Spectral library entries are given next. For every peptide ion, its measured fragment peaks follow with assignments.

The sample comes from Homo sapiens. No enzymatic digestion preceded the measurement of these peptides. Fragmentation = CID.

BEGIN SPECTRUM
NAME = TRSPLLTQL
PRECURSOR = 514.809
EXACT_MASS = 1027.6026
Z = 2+
> productMz:151.13 intensity:7
> productMz:178.25 intensity:11
> productMz:203.14 intensity:10
> productMz:230.11 intensity:15
> productMz:242.15 intensity:10 label:y2-H2O
> productMz:243.13 intensity:10 label:y2-NH3
> productMz:258.16 intensity:7 label:b2
> productMz:260.16 intensity:11 label:y2
> productMz:279.13 intensity:14
> productMz:345.19 intensity:7 label:b3
> productMz:350.21 intensity:9
> productMz:361.21 intensity:38 label:y3
> productMz:362.08 intensity:35
> productMz:366.17 intensity:6
> productMz:376.23 intensity:12 label:b7-H2O++
> productMz:383.28 intensity:28
> productMz:385.23 intensity:10 label:b7++
> productMz:391.20 intensity:11
> productMz:393.74 intensity:7
> productMz:414.20 intensity:13
> productMz:431.25 intensity:8
> productMz:435.73 intensity:12
> productMz:440.26 intensity:62 label:b8-H2O++
> productMz:440.72 intensity:8
> productMz:441.21 intensity:9
> productMz:448.74 intensity:7
> productMz:449.26 intensity:74 label:b8++
> productMz:449.72 intensity:100
> productMz:455.77 intensity:18
> productMz:474.29 intensity:10 label:y4
> productMz:483.25 intensity:35
> productMz:492.27 intensity:6
> productMz:492.69 intensity:16
> productMz:496.23 intensity:10
> productMz:496.29 intensity:14
> productMz:496.34 intensity:6
> productMz:496.80 intensity:25
> productMz:497.30 intensity:25
> productMz:497.79 intensity:9
> productMz:555.33 intensity:21 label:b5
> productMz:581.27 intensity:7
> productMz:583.91 intensity:5
> productMz:602.92 intensity:8
> productMz:609.39 intensity:9
> productMz:627.31 intensity:14
> productMz:637.28 intensity:20
> productMz:644.33 intensity:12
> productMz:645.33 intensity:19
> productMz:662.32 intensity:5
> productMz:668.41 intensity:85 label:b6
> productMz:680.34 intensity:24
> productMz:681.35 intensity:5
> productMz:707.46 intensity:6
> productMz:708.46 intensity:13
> productMz:749.35 intensity:12
> productMz:769.46 intensity:39 label:b7
> productMz:771.46 intensity:14 label:y7
> productMz:823.48 intensity:10
> productMz:827.40 intensity:45
> productMz:843.42 intensity:9
> productMz:846.40 intensity:5
> productMz:897.52 intensity:13 label:b8
> productMz:898.44 intensity:30
> productMz:910.51 intensity:6
END SPECTRUM
Estimated probability: 0.99

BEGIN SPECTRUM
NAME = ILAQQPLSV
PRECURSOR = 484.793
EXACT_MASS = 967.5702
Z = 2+
> productMz:151.14 intensity:3
> productMz:159.11 intensity:2
> productMz:178.25 intensity:5
> productMz:199.18 intensity:2 label:a2
> productMz:202.11 intensity:2
> productMz:205.12 intensity:14 label:y2
> productMz:219.13 intensity:2
> productMz:227.18 intensity:4 label:b2
> productMz:231.17 intensity:2
> productMz:284.18 intensity:2
> productMz:299.17 intensity:2
> productMz:307.68 intensity:6
> productMz:314.21 intensity:2
> productMz:316.15 intensity:2
> productMz:318.21 intensity:2 label:y3
> productMz:350.17 intensity:6
> productMz:355.23 intensity:17
> productMz:366.17 intensity:3
> productMz:384.74 intensity:3
> productMz:397.25 intensity:4 label:y4-H2O
> productMz:399.24 intensity:7
> productMz:415.25 intensity:96 label:y4
> productMz:417.25 intensity:2
> productMz:417.75 intensity:3
> productMz:418.25 intensity:7
> productMz:418.75 intensity:15
> productMz:419.69 intensity:2
> productMz:426.25 intensity:4
> productMz:426.27 intensity:7 label:b4
> productMz:427.69 intensity:5
> productMz:461.28 intensity:2
> productMz:461.78 intensity:2
> productMz:463.16 intensity:4
> productMz:466.23 intensity:2
> productMz:466.27 intensity:2
> productMz:466.73 intensity:2
> productMz:466.78 intensity:10
> productMz:467.32 intensity:6
> productMz:526.34 intensity:2 label:a5
> productMz:537.30 intensity:7 label:b5-NH3
> productMz:543.31 intensity:12 label:y5
> productMz:554.33 intensity:100 label:b5
> productMz:603.32 intensity:3
> productMz:614.35 intensity:30
> productMz:620.30 intensity:6
> productMz:636.35 intensity:3
> productMz:653.35 intensity:3
> productMz:671.37 intensity:5 label:y6
> productMz:724.40 intensity:4 label:y7-H2O
> productMz:736.43 intensity:2
> productMz:737.42 intensity:3
> productMz:738.40 intensity:3
> productMz:742.41 intensity:2 label:y7
> productMz:747.44 intensity:2 label:b7-NH3
> productMz:764.47 intensity:27 label:b7
> productMz:767.34 intensity:3
> productMz:786.37 intensity:2
> productMz:833.49 intensity:2 label:b8-H2O
> productMz:835.49 intensity:2
> productMz:836.49 intensity:3
> productMz:838.37 intensity:3
> productMz:839.07 intensity:3
> productMz:851.50 intensity:14 label:b8
> productMz:878.40 intensity:2
END SPECTRUM
Estimated probability: 0.99

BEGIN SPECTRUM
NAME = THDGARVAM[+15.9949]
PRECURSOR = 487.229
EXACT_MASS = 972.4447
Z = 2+
> productMz:151.13 intensity:9
> productMz:151.14 intensity:11
> productMz:166.05 intensity:4 label:y1
> productMz:178.06 intensity:4
> productMz:178.25 intensity:18
> productMz:187.45 intensity:3
> productMz:195.09 intensity:17
> productMz:198.63 intensity:3
> productMz:221.10 intensity:4 label:b2-H2O
> productMz:222.09 intensity:5
> productMz:239.11 intensity:42 label:b2
> productMz:279.32 intensity:3
> productMz:313.46 intensity:3
> productMz:325.11 intensity:16
> productMz:336.13 intensity:6 label:b3-H2O
> productMz:352.17 intensity:3
> productMz:354.14 intensity:12 label:b3
> productMz:390.87 intensity:7
> productMz:390.92 intensity:3
> productMz:393.84 intensity:7
> productMz:404.70 intensity:10 label:b8++
> productMz:405.90 intensity:4
> productMz:415.70 intensity:4
> productMz:436.71 intensity:24 label:y8++
> productMz:438.67 intensity:3
> productMz:443.82 intensity:3
> productMz:446.23 intensity:4
> productMz:447.70 intensity:7
> productMz:451.86 intensity:5
> productMz:455.23 intensity:25 label:p-CH4SO++
> productMz:455.27 intensity:4
> productMz:456.70 intensity:5
> productMz:460.71 intensity:36
> productMz:465.22 intensity:3
> productMz:468.83 intensity:4
> productMz:469.22 intensity:8
> productMz:469.71 intensity:8
> productMz:469.86 intensity:36
> productMz:504.85 intensity:7
> productMz:505.85 intensity:14
> productMz:505.89 intensity:6
> productMz:563.30 intensity:3 label:y5
> productMz:581.74 intensity:3
> productMz:589.76 intensity:3
> productMz:603.65 intensity:3
> productMz:612.27 intensity:3
> productMz:620.32 intensity:30 label:y6
> productMz:637.48 intensity:3
> productMz:638.30 intensity:5 label:b6
> productMz:671.35 intensity:8 label:y7-CH4SO
> productMz:679.33 intensity:3
> productMz:679.46 intensity:3
> productMz:708.57 intensity:3
> productMz:717.33 intensity:4 label:y7-H2O
> productMz:719.35 intensity:4 label:b7-H2O
> productMz:721.37 intensity:4
> productMz:731.66 intensity:3
> productMz:735.35 intensity:100 label:y7
> productMz:737.37 intensity:4 label:b7
> productMz:780.98 intensity:3
> productMz:808.40 intensity:7 label:b8
> productMz:844.59 intensity:3
> productMz:852.98 intensity:3
> productMz:970.86 intensity:4
END SPECTRUM
Estimated probability: 0.99

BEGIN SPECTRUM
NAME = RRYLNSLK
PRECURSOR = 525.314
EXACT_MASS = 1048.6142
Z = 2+
> productMz:151.14 intensity:2
> productMz:395.72 intensity:2 label:b6++
> productMz:396.21 intensity:1
> productMz:404.72 intensity:7
> productMz:438.26 intensity:3 label:y7-H2O++
> productMz:452.26 intensity:6 label:b7++
> productMz:452.75 intensity:7
> productMz:456.25 intensity:3
> productMz:461.27 intensity:100 label:y4
> productMz:476.79 intensity:1
> productMz:493.77 intensity:1
> productMz:495.79 intensity:2
> productMz:504.31 intensity:2
> productMz:507.30 intensity:2
> productMz:507.80 intensity:4
> productMz:623.63 intensity:1
> productMz:686.38 intensity:2 label:b5-NH3
> productMz:737.42 intensity:1 label:y6
> productMz:755.39 intensity:1
> productMz:773.41 intensity:3 label:b6-NH3
> productMz:858.49 intensity:1
> productMz:862.48 intensity:2
> productMz:886.49 intensity:3 label:b7-NH3
> productMz:904.50 intensity:1
> productMz:990.58 intensity:2
END SPECTRUM
Estimated probability: 0.99